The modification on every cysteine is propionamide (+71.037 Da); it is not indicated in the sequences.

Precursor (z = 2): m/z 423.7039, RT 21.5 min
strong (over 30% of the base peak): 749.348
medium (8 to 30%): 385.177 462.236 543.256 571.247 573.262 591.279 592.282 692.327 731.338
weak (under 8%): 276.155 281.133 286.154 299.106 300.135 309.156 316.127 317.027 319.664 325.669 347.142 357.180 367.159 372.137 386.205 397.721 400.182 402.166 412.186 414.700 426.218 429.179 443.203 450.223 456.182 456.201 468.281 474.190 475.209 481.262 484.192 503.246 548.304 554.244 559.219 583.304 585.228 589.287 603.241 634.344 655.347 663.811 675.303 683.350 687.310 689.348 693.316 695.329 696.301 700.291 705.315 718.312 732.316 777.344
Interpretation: PGTEWEK
Probability: 99%
Monoisotopic mass: 845.3919 Da
Matched intensity: 59%
Bonds covered: 6 of 6
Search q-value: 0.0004
Protein match: Clathrin light chain B (CLTB, P09497)
Location: 188-194
Taxon: Homo sapiens
Measured neutral mass: 845.393 Da
Specificity: one end was not made by the enzyme
Order not fixed by the main ion series: none
Assigned peaks: 749.35 is y6, 462.24 is y3, 692.33 is y5, 731.34 is y6-H2O, 543.26 is a5, 571.25 is b5, 385.18 is b4, 573.26 is y4-H2O, 591.28 is y4, 276.16 is y2, 732.32 is y6-NH3, 316.13 is EW internal, 367.16 is b4-H2O, 414.70 is parent-H2O++, 357.18 is a4, 675.30 is y5-NH3, 700.29 is b6

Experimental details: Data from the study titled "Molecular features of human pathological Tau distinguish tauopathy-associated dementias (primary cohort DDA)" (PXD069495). The sample was taken from Homo sapiens. Sample details: material: cerebral cortex; clinical group: chronic traumatic encephalopathy; extract: sarkosyl-insoluble fraction. The digestion used trypsin. Mass spectrometer: timsTOF Pro.